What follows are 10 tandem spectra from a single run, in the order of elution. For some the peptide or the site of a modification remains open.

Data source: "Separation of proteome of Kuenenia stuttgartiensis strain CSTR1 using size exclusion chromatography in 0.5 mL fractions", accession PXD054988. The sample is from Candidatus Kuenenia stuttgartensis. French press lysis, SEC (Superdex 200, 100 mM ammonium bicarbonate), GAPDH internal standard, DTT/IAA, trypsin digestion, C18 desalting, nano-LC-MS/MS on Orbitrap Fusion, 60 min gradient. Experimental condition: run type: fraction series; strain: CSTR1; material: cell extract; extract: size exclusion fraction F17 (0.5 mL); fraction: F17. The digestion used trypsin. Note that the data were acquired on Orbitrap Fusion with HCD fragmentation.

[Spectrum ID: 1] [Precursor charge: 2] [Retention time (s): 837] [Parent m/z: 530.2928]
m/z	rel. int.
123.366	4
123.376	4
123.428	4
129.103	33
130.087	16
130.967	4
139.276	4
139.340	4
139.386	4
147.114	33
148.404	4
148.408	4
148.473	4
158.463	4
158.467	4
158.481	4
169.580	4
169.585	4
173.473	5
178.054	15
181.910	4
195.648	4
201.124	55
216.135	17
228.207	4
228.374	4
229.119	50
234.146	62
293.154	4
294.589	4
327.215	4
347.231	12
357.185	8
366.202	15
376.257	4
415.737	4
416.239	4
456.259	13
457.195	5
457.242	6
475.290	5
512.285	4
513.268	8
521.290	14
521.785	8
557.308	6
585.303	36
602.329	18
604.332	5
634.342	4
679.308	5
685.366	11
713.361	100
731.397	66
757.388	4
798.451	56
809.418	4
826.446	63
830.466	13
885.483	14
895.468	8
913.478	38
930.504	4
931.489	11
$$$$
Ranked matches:
1. (+57.02)-RIEEQLSK, probability 65%
What each peak is:
y1: 147.114
y2: 234.146
y3: 347.231
y4: 475.290
y5: 604.332
b2: 327.215
b3: 456.259
b4: 585.303
b4++: 293.154
b5: 713.361
b5++: 357.185
b6: 826.446
b7: 913.478
b7++: 457.242
y1-H2O: 129.103
y1-NH3: 130.087
y2-H2O: 216.135
b6-NH3: 809.418
b7-H2O: 895.468
a4: 557.308
a5: 685.366
a6: 798.451
a7: 885.483
p-H2O++: 521.290
p-NH3++: 521.785
int(LS): 201.124

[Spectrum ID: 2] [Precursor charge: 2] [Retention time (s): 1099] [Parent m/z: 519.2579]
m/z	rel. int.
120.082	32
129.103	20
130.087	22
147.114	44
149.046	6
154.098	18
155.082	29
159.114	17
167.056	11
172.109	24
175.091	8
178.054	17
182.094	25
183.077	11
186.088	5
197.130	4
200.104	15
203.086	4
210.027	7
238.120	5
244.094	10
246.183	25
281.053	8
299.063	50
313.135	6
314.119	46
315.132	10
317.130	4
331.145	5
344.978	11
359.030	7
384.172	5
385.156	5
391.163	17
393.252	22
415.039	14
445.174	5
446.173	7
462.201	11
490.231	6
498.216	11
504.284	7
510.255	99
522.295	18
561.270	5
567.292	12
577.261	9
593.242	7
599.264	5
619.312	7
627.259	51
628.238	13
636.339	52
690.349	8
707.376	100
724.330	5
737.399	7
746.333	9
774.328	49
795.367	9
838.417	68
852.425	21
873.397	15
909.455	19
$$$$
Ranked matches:
1. QAMANEFVK, probability 99%
Molecular formula: C45H72N12O14S
Calculated monoisotopic mass: 1036.5012 Da
Explained intensity: 75%
Organism: Kuenenia stuttgartiensis
Peptide ends: one end was not made by the enzyme
What each peak is:
y1: 147.114
y2: 246.183
y3: 393.252
y4: 522.295
y5: 636.339
y6: 707.376
y7: 838.417
y8: 909.455
b2: 200.104
b3: 331.145
y1-H2O: 129.103
y1-NH3: 130.087
y4-H2O: 504.284
y5-NH3: 619.312
y6-NH3: 690.349
b2-H2O: 182.094
b2-NH3: 183.077
b3-H2O: 313.135
b3-NH3: 314.119
b4-H2O: 384.172
b4-NH3: 385.156
b5-H2O: 498.216
b6-H2O: 627.259
b6-NH3: 628.238
b7-H2O: 774.328
b8-H2O: 873.397
a2: 172.109
p-H2O++: 510.255
int(AM-CO): 175.091
int(AN): 186.088
int(AM): 203.086
int(NE): 244.094
int(ANE): 315.132
int(MAN): 317.130
int(NEF): 391.163
int(MANE): 446.173
int(ANEF): 462.201
int(NEFV): 490.231
imm. F: 120.082

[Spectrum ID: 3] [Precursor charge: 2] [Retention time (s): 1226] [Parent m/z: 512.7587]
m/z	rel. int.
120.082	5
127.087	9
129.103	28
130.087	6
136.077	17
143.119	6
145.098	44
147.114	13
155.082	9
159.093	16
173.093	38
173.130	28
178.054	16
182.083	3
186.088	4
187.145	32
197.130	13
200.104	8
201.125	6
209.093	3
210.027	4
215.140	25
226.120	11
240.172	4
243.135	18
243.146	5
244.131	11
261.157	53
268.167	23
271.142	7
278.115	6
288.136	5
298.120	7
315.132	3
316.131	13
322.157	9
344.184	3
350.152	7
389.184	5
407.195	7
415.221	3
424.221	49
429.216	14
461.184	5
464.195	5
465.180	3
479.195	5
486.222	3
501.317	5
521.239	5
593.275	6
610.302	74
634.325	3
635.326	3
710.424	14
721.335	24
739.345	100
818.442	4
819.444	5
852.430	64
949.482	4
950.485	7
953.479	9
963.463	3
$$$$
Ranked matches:
1. ATIEWYNK, probability 99%
Molecular formula: C48H69N11O14
Calculated monoisotopic mass: 1023.5025 Da
Explained intensity: 81%
Organism: Kuenenia stuttgartiensis
Peptide ends: one end was not made by the enzyme
What each peak is:
y1: 147.114
y2: 261.157
y3: 424.221
y4: 610.302
y5: 739.345
y6: 852.430
y7: 953.479
b2: 173.093
b4: 415.221
y1-H2O: 129.103
y1-NH3: 130.087
y2-H2O: 243.146
y2-NH3: 244.131
y3-NH3: 407.195
y4-NH3: 593.275
y5-H2O: 721.335
b2-H2O: 155.082
b3-H2O: 268.167
a2: 145.098
int(TI-CO): 187.145
int(TI-H2O): 197.130
int(TI): 215.140
int(IE): 243.135
int(YN): 278.115
int(EW-CO): 288.136
int(EW-H2O): 298.120
int(EW): 316.131
int(WY-CO): 322.157
int(TIE): 344.184
int(WY): 350.152
int(IEW): 429.216
int(EWY-H2O): 461.184
int(WYN): 464.195
int(EWY): 479.195
imm. Y: 136.077
imm. W: 159.093

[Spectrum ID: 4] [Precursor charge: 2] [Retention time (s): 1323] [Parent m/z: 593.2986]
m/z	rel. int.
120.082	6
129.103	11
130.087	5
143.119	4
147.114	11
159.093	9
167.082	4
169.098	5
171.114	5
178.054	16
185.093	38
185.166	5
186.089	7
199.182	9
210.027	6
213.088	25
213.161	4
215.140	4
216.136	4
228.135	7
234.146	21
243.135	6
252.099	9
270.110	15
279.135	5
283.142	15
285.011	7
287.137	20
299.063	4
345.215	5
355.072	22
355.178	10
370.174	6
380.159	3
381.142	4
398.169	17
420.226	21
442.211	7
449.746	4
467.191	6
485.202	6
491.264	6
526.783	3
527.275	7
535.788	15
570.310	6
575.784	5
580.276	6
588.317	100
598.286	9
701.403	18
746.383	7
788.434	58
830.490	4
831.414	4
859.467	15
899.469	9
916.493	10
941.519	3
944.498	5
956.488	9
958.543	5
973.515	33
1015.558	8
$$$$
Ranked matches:
1. DPGQSLPAWSK, probability 99%
Molecular formula: C53H80N14O17
Calculated monoisotopic mass: 1184.5826 Da
Explained intensity: 74%
Organism: Kuenenia stuttgartiensis
Peptide ends: one end was not made by the enzyme
What each peak is:
y1: 147.114
y2: 234.146
y3: 420.226
y4: 491.264
y5: 588.317
y6: 701.403
y7: 788.434
y8: 916.493
y9: 973.515
y10++: 535.788
b2: 213.088
b3: 270.110
b4: 398.169
b5: 485.202
b6: 598.286
y1-H2O: 129.103
y1-NH3: 130.087
y2-H2O: 216.136
y5-H2O: 570.310
y8-NH3: 899.469
y8-H2O++: 449.746
y9-NH3: 956.488
y10-H2O++: 526.783
y10-NH3++: 527.275
b3-H2O: 252.099
b4-H2O: 380.159
b4-NH3: 381.142
b5-H2O: 467.191
b6-H2O: 580.276
a2: 185.093
a4: 370.174
int(PA): 169.098
int(GQ): 186.089
int(PGQ): 283.142
int(PAW): 355.178
int(PAWS): 442.211
imm. W: 159.093

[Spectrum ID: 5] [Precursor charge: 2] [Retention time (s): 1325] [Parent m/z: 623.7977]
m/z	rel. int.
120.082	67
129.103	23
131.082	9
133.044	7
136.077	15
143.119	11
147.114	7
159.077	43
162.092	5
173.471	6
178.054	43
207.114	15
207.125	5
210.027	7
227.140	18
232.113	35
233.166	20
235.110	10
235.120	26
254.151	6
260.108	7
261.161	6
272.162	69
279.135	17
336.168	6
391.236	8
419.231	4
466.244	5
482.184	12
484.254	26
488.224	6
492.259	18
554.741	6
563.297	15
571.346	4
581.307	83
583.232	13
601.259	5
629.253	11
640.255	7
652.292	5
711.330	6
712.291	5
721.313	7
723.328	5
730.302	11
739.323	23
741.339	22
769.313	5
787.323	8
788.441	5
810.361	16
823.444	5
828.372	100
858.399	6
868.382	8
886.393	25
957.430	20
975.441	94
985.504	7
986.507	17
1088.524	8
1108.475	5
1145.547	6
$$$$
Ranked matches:
1. TGLFSC(+57.02)PHTGVA, probability 99%
Molecular formula: C54H83N15O17S
Calculated monoisotopic mass: 1245.5812 Da
Explained intensity: 66%
Organism: Kuenenia stuttgartiensis
Peptide ends: one end was not made by the enzyme
What each peak is:
y5: 484.254
y6: 581.307
y7: 741.339
y8: 828.372
y9: 975.441
y9++: 488.224
y10: 1088.524
y11: 1145.547
b2: 159.077
b3: 272.162
b4: 419.231
y5-H2O: 466.244
y6-H2O: 563.297
y7-H2O: 723.328
y8-H2O: 810.361
y9-H2O: 957.430
b3-H2O: 254.151
a2: 131.082
a4: 391.236
int(FS-CO): 207.114
int(PH-CO): 207.125
int(LF-CO): 233.166
int(FS): 235.110
int(PH): 235.120
int(LF): 261.161
int(PHT): 336.168
int(SC(+57.02)PH): 482.184
int(PHTGV): 492.259
imm. F: 120.082
imm. C(cam): 133.044

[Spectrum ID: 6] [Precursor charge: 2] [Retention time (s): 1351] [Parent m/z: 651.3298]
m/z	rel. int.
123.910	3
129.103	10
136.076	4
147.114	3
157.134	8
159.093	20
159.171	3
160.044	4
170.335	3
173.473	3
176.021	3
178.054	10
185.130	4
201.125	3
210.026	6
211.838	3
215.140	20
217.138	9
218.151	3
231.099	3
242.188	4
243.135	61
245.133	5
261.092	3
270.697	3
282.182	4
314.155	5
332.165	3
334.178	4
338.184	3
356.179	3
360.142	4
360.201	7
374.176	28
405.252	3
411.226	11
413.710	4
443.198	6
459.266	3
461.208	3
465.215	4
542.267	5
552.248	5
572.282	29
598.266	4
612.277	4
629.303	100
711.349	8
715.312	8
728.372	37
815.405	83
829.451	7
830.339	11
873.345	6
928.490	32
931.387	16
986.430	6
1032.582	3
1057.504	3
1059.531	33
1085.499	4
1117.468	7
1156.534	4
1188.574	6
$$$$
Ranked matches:
1. IEMLSVGPDRGQ, probability 99%
Molecular formula: C54H92N16O19S
Calculated monoisotopic mass: 1300.6445 Da
Explained intensity: 67%
Organism: Kuenenia stuttgartiensis
Peptide ends: one end was not made by the enzyme
What each peak is:
y3: 360.201
y5: 572.282
y6: 629.303
y7: 728.372
y8: 815.405
y9: 928.490
y10: 1059.531
y11: 1188.574
b2: 243.135
b3: 374.176
y6-NH3: 612.277
y7-NH3: 711.349
y7-NH3++: 356.179
a2: 215.140
int(LS): 201.125
int(ML-CO): 217.138
int(ML): 245.133
int(EM): 261.092
int(MLS-H2O): 314.155
int(MLS): 332.165
int(EMLS): 461.208

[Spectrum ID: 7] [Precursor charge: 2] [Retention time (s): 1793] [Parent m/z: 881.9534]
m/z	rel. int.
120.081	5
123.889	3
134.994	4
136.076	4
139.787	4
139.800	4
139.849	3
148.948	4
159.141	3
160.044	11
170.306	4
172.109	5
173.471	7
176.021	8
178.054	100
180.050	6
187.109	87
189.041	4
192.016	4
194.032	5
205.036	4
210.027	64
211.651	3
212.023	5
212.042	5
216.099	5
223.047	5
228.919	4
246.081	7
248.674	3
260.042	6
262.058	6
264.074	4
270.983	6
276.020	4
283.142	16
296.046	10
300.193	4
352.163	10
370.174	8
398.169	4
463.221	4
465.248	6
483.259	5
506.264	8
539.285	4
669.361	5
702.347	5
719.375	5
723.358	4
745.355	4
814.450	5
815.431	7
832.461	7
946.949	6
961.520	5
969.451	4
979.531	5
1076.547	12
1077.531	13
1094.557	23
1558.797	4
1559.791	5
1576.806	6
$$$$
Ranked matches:
1. QKGIEYIFDPGQSLPA, probability 90%
Molecular formula: C81H123N19O25
Calculated monoisotopic mass: 1761.8938 Da
Explained intensity: 41%
Organism: Kuenenia stuttgartiensis
Peptide ends: one end was not made by the enzyme
What each peak is:
y2: 187.109
y3: 300.193
y7: 669.361
b6: 719.375
b7: 832.461
b8: 979.531
b9: 1094.557
b14: 1576.806
b5-NH3: 539.285
b6-NH3: 702.347
b7-H2O: 814.450
b7-NH3: 815.431
b8-H2O: 961.520
b9-H2O: 1076.547
b9-NH3: 1077.531
b13-H2O++: 723.358
b14-H2O: 1558.797
b14-NH3: 1559.791
int(PGQ): 283.142
int(PGQS): 370.174
int(DPGQ): 398.169
int(GIEY): 463.221
int(PGQSL): 483.259
imm. F: 120.081
imm. Y: 136.076

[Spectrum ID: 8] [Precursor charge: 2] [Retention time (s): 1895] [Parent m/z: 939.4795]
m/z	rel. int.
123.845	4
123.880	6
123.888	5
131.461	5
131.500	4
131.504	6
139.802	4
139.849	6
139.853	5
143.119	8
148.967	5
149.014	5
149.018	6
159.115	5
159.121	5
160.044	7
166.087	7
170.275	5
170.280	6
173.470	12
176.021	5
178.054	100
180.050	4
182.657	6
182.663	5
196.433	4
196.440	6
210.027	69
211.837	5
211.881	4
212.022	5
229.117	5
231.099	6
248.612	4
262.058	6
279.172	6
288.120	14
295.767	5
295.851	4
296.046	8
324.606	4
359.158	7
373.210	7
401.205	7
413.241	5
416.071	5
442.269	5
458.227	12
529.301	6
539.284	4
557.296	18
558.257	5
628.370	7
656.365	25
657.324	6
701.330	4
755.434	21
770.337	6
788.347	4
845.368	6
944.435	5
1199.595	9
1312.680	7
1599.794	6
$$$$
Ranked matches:
1. DKDVVVVGGGDSALTEGIF, probability 99%
Molecular formula: C82H132N20O30
Calculated monoisotopic mass: 1876.9418 Da
Explained intensity: 30%
Organism: Kuenenia stuttgartiensis
Peptide ends: one end was not made by the enzyme
What each peak is:
y1: 166.087
y2: 279.172
b3: 359.158
b4: 458.227
b5: 557.296
b6: 656.365
b7: 755.434
b13: 1199.595
b14: 1312.680
b17: 1599.794
b5-H2O: 539.284
a5: 529.301
a6: 628.370
int(TEG): 288.120
int(SALT): 373.210
int(LTEG): 401.205
int(DVVV): 413.241
int(KDVV): 442.269

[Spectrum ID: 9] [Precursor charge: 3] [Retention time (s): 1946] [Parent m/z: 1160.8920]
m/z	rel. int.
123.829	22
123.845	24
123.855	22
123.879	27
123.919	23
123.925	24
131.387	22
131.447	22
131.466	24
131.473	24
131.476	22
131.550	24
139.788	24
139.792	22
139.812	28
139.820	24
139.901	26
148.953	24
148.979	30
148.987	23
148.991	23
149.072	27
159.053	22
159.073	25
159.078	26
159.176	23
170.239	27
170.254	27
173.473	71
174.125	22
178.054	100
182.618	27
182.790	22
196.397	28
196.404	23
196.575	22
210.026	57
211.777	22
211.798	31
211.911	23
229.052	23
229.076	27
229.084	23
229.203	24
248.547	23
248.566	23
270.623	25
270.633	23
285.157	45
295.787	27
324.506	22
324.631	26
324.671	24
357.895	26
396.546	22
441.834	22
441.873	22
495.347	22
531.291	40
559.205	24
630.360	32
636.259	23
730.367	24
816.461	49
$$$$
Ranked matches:
1. (+57.02)-VQPEASAVTPDGAFLYVC(+57.02)NAESDSVSVVDIQR, probability 35%
What each peak is:
y4: 531.291
y5: 630.360
y7: 816.461
b2: 285.157

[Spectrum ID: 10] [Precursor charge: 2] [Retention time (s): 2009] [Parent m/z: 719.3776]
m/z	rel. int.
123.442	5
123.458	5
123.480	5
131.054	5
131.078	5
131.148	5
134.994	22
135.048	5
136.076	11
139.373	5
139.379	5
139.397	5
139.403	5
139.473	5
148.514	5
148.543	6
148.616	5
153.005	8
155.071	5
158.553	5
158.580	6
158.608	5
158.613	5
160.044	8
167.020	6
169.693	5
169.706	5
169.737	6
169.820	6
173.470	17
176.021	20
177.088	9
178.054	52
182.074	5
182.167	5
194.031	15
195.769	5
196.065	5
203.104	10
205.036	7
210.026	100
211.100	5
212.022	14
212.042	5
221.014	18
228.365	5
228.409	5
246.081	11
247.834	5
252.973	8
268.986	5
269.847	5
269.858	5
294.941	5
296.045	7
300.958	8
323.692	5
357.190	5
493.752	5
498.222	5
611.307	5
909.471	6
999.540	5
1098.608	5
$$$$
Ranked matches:
1. EGISEILKEVYSA, probability 60%
What each peak is:
y2: 177.088
b9: 999.540
b10: 1098.608
b5-H2O: 498.222
b6-H2O: 611.307
imm. Y: 136.076